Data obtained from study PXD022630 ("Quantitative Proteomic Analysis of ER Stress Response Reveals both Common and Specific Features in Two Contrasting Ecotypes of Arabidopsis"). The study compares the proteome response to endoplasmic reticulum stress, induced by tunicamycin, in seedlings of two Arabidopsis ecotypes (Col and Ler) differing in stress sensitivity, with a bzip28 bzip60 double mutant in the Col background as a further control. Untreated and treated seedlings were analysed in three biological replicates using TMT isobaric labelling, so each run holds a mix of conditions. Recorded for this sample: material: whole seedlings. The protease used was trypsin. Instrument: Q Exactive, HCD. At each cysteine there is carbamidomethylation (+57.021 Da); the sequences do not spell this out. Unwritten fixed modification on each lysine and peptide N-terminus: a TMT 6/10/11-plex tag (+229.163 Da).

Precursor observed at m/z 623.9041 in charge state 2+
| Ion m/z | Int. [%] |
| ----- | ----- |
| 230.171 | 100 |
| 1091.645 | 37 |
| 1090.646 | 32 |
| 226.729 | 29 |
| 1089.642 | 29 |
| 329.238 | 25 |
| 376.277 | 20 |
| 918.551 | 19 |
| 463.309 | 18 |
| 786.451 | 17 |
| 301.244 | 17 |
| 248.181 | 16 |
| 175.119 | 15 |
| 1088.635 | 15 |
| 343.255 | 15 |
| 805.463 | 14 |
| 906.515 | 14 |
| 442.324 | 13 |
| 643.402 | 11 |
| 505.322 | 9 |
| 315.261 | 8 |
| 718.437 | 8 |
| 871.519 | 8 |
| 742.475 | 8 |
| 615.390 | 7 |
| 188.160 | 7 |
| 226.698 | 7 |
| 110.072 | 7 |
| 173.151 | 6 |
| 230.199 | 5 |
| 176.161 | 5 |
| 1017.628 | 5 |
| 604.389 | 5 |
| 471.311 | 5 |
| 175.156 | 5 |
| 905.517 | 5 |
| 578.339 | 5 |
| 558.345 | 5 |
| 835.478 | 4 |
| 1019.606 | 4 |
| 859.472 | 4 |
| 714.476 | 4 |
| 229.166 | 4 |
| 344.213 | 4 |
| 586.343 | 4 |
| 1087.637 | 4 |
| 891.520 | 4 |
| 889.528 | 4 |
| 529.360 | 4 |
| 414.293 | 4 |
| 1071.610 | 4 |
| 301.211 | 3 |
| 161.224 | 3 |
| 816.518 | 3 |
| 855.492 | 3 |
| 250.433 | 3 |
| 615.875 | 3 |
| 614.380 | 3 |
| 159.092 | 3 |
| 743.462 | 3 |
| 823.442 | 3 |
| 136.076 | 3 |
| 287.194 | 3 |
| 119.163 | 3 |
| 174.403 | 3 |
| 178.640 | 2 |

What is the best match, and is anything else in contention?
VLSNVEK (high)

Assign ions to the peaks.
230.171 is intact tag, 329.238 is b1, 376.277 is y1, 918.551 is y6, 301.244 is a1, 805.463 is y5, 442.324 is b2, 643.402 is b4, 505.322 is y2, 718.437 is y4, 871.519 is b6, 742.475 is b5, 615.390 is precursor-17^2, 604.389 is y3, 714.476 is a5, 529.360 is b3
Apparently also in the isolation window: LAGSLDSK (2+, m/z 624.88): 414.293 is b2, 463.309 is y2, 471.311 is b3, 558.345 is b4, 578.339 is y3, 786.451 is b6, 835.478 is y6, 906.515 is y7